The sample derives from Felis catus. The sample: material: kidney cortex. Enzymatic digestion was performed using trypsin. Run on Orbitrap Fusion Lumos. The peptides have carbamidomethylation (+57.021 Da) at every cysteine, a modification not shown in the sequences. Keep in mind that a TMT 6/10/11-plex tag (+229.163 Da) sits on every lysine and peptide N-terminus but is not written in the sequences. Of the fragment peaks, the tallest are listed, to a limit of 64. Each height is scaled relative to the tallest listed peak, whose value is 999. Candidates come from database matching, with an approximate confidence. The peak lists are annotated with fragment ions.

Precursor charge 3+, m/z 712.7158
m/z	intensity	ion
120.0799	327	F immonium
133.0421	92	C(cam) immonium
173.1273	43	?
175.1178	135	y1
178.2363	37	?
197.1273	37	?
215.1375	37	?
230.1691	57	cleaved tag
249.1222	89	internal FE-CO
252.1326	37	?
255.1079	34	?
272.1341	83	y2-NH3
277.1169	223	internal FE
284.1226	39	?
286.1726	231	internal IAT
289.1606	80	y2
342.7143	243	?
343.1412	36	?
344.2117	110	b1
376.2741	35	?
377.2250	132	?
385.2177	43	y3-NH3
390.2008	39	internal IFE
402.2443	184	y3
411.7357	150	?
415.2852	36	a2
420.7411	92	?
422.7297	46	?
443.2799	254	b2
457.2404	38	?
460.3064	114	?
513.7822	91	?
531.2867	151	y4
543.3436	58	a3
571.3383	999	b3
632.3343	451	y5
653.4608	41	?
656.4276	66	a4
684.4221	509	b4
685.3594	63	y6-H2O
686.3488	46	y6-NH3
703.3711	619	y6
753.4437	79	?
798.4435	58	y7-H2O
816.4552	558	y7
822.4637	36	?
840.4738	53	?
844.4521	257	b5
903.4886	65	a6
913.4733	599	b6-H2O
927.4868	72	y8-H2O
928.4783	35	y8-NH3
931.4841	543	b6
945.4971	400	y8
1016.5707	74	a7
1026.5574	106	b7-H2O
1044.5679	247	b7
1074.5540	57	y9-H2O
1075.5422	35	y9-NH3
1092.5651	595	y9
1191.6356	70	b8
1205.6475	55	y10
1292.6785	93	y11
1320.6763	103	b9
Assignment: NVQICSIFEIATELNR
ID confidence: 0.99
Chemical formula: C90[13C]4H155N24[15N]O29S | Calculated monoisotopic mass: 2135.1248 Da | Matched intensity: 86% | Organism: Felis catus | Neutral mass: 2135.126 Da